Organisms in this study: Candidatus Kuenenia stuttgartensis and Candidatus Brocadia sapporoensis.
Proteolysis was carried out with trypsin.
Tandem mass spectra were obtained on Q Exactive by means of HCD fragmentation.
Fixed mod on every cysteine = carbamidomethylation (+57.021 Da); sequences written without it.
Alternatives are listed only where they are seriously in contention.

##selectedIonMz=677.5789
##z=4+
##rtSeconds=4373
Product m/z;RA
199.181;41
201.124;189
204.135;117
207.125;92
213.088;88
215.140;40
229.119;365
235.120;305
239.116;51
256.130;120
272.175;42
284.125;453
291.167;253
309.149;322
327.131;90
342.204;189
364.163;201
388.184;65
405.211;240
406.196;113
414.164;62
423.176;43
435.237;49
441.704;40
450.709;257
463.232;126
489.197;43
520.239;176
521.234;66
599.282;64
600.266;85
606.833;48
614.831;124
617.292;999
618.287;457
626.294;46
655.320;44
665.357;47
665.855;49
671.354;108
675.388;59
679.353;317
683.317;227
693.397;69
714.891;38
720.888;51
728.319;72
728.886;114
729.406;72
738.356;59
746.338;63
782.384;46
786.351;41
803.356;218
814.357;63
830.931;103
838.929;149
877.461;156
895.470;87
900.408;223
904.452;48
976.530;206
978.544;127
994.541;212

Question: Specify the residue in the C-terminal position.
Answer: K (lysine).

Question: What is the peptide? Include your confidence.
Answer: VEIITHW(ox)VPHEVYGMPGEPDNSGK - highly likely, 95%

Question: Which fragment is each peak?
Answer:
a2	201.124
y2	204.135
internal PH-CO	207.125
internal PD	213.088
internal IT	215.140
b2	229.119
internal PH	235.120
internal TH	239.116
internal PGE	284.125
y3	291.167
y6^2+	309.149
internal PDN	327.131
b3	342.204
internal PHE	364.163
y4-NH3	388.184
y4	405.211
internal PDNS	414.164
y9-H2O^2+	441.704
y9^2+	450.709
internal VPHE	463.232
y5	520.239
y6-H2O	599.282
y6-NH3	600.266
b10^2+	614.831
y6	617.292
internal PHEVY	626.294
b6-H2O	675.388
b11^2+	679.353
internal PHEVYG	683.317
b6	693.397
y7-H2O	728.319
b12^2+	728.886
y7	746.338
y8	803.356
b14^2+	838.929
b7-H2O	877.461
b7	895.470
y9	900.408
b15^2+	904.452
b8-H2O	976.530
b8	994.541

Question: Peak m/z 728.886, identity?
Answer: The peak at m/z 728.886 comes from b12^2+, that is, the first 12 residues (VEIITHWVPHEV), charge 2+.